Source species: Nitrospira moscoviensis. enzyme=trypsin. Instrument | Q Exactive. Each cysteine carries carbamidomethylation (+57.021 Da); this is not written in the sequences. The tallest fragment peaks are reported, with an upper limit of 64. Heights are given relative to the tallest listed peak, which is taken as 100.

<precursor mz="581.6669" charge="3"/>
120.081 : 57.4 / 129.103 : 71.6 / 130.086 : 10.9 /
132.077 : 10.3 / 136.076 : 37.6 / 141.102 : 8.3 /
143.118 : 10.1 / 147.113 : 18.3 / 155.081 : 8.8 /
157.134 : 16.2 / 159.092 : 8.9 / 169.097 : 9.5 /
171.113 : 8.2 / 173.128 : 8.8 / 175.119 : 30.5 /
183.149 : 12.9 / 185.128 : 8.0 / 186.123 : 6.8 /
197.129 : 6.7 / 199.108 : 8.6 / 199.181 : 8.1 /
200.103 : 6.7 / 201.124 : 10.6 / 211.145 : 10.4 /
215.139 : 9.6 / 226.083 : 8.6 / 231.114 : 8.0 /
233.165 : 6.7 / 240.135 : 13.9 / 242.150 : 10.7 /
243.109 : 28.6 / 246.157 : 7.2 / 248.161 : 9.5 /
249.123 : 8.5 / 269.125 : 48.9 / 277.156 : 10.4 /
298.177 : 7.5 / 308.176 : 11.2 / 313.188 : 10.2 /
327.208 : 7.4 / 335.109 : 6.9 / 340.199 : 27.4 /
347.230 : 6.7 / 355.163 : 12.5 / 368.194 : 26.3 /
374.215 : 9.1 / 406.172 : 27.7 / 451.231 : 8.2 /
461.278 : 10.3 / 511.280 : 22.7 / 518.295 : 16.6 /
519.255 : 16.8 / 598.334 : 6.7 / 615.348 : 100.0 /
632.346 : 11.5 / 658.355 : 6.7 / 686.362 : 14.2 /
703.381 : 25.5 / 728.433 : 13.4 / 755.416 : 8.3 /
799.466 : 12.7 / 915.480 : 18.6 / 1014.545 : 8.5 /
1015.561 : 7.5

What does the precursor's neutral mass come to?
The neutral mass is 1741.979 Da, from (m/z − 1.00728) × 3.

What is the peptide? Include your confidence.
NQYLIALQALPGNVTK [0.99]

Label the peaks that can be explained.
129.103 -> y1-H2O | 130.086 -> y1-NH3 | 136.076 -> Y immonium | 147.113 -> y1 | 226.083 -> b2-NH3 | 243.109 -> b2 | 248.161 -> y2 | 269.125 -> PGN internal | 308.176 -> y6^2 | 313.188 -> ALQ internal | 347.230 -> y3 | 368.194 -> PGNV internal | 406.172 -> b3 | 461.278 -> y4 | 518.295 -> y5 | 519.255 -> b4 | 615.348 -> y6 | 632.346 -> b5 | 686.362 -> b6-NH3 | 703.381 -> b6 | 728.433 -> y7 | 799.466 -> y8 | 1015.561 -> b9

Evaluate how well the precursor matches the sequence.
The error is +3.6 ppm relative to the theoretical m/z of 581.6648.

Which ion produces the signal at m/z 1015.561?
The identity of the m/z 1015.561 peak is b9: the first 9 residues (NQYLIALQA), charge 1+.